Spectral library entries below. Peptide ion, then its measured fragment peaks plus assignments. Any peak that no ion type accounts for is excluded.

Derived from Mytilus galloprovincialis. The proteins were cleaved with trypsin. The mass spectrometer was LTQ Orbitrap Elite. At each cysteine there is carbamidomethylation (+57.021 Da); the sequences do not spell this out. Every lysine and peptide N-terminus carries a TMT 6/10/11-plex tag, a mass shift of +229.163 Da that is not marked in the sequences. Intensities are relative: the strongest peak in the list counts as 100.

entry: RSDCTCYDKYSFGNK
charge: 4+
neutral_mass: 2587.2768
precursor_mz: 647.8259
mz_array: [120.081, 133.043, 136.075, 230.170, 376.274, 473.299, 490.318, 547.341, 571.303, 588.327, 694.408, 781.440, 832.377, 944.499, 992.410, 1287.530]
intensity_array: [15, 13, 20, 100, 25, 5, 6, 35, 13, 12, 31, 41, 9, 21, 7, 45]
label: ["F immonium", "C(cam) immonium", "Y immonium", "intact tag", "y1", "b2", "y2", "y3", "b3-NH3", "b3", "y4", "y5", "b5-NH3", "y6", "b6-NH3", "b8"]
Confidence: very high

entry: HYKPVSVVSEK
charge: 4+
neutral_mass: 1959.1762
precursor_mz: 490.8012
mz_array: [110.071, 136.075, 169.133, 189.086, 197.128, 217.081, 230.169, 266.149, 284.159, 339.233, 367.228, 376.275, 444.278, 487.307, 505.317, 521.327, 530.290, 574.338, 592.349, 673.404, 691.416, 859.552, 1142.704, 1152.689, 1170.701]
intensity_array: [3, 12, 8, 4, 2, 2, 40, 8, 4, 3, 21, 42, 10, 4, 25, 3, 7, 4, 100, 3, 22, 3, 5, 8, 24]
label: ["H immonium", "Y immonium", "internal PV-CO", "internal SE-CO", "internal PV", "internal SE", "intact tag", "internal PVS-H2O", "internal PVS", "a1", "b1", "y1", "b3^2", "y2-H2O", "y2", "internal YK", "b2", "y3-H2O", "y3", "y4-H2O", "y4", "a3", "a6", "b6-H2O", "b6"]
Confidence: very high